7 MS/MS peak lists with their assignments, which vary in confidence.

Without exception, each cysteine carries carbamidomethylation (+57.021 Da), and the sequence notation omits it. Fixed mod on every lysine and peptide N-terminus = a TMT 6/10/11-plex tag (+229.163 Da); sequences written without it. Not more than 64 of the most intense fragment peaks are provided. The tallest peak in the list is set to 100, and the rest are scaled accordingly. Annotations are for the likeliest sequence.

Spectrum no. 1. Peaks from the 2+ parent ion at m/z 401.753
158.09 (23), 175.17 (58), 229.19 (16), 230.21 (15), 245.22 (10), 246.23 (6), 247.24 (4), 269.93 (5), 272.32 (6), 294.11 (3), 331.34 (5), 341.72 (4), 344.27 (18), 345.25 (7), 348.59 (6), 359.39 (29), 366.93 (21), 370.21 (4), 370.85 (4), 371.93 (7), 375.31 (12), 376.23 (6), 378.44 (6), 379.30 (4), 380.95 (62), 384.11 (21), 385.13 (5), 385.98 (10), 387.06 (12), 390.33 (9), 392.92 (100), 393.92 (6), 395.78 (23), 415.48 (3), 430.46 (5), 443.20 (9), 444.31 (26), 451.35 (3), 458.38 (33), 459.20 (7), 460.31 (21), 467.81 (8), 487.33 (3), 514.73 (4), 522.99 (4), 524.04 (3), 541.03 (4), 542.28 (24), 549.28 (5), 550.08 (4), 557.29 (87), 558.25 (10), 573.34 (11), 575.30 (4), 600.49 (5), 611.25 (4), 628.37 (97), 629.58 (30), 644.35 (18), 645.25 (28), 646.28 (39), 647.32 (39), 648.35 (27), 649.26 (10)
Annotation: no assignments
Likeliest peptide: unidentified

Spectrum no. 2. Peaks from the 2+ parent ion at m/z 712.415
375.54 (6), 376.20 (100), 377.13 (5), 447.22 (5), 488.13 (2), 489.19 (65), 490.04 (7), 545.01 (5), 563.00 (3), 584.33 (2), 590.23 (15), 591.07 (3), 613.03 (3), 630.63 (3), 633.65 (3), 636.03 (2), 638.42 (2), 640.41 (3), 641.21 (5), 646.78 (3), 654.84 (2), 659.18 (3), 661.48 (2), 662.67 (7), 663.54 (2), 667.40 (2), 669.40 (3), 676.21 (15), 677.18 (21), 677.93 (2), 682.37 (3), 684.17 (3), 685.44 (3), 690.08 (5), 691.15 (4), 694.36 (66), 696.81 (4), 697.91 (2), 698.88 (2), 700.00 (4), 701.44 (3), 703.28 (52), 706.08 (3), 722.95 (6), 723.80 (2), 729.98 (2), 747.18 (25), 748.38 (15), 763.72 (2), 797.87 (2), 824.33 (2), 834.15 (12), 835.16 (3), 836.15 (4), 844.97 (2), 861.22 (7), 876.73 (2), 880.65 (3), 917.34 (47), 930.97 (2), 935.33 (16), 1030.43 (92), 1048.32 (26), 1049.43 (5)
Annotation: no assignments
Likeliest peptide: unidentified

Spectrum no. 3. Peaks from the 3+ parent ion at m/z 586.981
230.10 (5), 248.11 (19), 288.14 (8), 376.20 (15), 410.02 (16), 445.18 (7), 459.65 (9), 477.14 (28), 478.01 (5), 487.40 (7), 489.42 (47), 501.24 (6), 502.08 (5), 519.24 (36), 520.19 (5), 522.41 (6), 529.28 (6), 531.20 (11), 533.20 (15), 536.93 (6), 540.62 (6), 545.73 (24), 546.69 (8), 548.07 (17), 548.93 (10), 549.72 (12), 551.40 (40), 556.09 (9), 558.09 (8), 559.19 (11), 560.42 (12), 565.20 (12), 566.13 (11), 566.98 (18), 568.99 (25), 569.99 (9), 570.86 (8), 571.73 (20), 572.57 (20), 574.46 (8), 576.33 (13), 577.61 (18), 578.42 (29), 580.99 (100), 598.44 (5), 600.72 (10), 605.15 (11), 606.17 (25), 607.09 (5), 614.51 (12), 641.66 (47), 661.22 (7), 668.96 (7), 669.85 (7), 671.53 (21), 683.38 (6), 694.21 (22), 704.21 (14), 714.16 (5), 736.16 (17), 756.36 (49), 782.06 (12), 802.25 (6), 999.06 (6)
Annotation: no assignments
Likeliest peptide: unassigned

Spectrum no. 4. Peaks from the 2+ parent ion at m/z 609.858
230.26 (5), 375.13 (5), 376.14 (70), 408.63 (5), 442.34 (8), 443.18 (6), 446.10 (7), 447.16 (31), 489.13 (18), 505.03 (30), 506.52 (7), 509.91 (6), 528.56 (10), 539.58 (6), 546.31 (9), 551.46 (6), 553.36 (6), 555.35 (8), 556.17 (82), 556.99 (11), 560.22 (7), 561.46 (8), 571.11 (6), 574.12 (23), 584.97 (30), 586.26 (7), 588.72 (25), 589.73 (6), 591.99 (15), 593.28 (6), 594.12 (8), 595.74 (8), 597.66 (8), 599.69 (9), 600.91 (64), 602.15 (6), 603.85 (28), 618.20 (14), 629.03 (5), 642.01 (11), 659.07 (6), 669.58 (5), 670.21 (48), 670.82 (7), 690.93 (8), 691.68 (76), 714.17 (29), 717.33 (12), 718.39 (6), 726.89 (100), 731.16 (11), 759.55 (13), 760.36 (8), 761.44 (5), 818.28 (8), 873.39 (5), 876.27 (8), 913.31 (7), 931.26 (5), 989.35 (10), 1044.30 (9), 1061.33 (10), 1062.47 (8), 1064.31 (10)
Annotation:
ion	m/z
b2+	505.03
parent-H2O++	600.91
b3+	618.20
y6+	714.17
b4+	731.16
b5+	818.28
b6-H2O+	913.31
b6+	931.26
b7+	1044.30
Likeliest peptide: CDILSILR - 0.65; alternatively something else - 0.35

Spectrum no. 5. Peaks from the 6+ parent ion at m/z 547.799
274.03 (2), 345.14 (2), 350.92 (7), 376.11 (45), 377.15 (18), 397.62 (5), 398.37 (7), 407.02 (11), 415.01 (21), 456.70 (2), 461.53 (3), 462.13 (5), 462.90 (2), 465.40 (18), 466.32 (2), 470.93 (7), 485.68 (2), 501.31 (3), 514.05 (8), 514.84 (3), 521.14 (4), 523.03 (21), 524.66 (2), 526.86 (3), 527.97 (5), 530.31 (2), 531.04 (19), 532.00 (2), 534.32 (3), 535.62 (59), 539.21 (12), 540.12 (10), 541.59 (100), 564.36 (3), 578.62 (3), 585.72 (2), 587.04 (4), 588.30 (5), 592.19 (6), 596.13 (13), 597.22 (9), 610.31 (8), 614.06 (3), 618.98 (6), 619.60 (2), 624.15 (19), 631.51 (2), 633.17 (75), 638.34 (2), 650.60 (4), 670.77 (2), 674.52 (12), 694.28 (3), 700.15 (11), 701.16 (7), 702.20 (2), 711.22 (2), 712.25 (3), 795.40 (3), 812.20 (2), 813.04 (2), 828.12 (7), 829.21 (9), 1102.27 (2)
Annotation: no assignments
Likeliest peptide: no confident match

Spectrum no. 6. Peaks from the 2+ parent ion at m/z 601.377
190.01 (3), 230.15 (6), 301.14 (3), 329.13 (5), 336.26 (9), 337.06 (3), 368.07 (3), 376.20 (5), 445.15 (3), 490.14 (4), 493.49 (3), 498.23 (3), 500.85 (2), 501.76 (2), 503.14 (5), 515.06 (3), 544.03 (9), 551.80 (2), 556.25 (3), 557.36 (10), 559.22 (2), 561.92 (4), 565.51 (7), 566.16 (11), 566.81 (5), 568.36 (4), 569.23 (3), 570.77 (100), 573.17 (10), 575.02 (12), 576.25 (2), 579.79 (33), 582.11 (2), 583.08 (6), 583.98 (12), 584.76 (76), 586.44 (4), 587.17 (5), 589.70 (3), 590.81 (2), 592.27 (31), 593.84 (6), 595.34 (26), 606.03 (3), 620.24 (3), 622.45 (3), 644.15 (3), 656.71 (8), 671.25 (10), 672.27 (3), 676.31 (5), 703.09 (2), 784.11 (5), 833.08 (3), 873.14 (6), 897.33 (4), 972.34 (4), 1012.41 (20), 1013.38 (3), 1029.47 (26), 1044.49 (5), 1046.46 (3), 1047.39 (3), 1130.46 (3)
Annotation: no assignments
Likeliest peptide: unknown

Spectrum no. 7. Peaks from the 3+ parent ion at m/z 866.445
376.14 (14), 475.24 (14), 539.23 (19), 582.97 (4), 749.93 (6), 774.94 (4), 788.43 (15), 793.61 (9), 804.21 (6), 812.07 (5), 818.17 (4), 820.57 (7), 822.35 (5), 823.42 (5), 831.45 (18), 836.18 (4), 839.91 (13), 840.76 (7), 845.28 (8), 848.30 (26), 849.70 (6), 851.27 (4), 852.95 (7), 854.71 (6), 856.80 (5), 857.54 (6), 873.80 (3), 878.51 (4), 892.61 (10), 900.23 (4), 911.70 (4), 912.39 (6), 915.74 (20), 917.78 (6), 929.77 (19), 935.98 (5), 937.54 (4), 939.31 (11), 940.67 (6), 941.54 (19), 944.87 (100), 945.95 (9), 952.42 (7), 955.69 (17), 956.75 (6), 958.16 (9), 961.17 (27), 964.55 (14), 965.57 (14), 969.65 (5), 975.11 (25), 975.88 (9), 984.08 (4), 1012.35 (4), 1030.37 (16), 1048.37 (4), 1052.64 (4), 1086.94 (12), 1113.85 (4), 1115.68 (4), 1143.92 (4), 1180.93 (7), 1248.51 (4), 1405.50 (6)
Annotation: no assignments
Likeliest peptide: unassigned

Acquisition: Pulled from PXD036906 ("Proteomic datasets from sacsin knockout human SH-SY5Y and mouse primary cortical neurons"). The analysed material came from Mus musculus. Digestion enzyme: trypsin. Fragmented using CID. Fragment tolerance: 0.5 m/z.